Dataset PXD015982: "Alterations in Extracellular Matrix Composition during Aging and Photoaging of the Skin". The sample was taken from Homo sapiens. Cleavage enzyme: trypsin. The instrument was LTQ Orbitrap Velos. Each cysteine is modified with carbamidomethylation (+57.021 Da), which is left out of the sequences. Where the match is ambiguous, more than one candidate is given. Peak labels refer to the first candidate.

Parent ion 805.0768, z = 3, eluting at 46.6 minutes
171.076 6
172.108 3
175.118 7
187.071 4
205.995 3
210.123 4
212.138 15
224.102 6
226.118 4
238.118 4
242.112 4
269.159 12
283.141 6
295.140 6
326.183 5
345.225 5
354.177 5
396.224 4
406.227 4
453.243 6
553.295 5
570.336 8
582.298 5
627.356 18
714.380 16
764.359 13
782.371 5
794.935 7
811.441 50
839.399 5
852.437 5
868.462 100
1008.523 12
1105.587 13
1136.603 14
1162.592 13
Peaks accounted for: y9 at 868.462, y8 at 811.441, y6 at 627.356, y7 at 714.380, b9-H2O at 764.359, y5 at 570.336, y1 at 175.118, internal GPQ at 283.141, internal PAGAVG at 453.243, internal GPS-H2O at 224.102, b10 at 839.399, b9 at 782.371, y3 at 345.225, y8++ at 406.227, internal PQ at 226.118, b2 at 187.071, internal GPS at 242.112, internal PQGI at 396.224
Sequence: GETGPSGPVGPAGAVGPRGPSGPQGIR picked at isotope +1 (very likely)
Molecular formula: C102H166N34O34; Matched intensity: 66%; Backbone bonds with an ion: 10 of 26; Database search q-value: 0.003; From protein: Collagen alpha-2(I) chain (COL1A2, P08123); Taxon: Homo sapiens; Observed mass: 2412.209 Da (M+1 peak)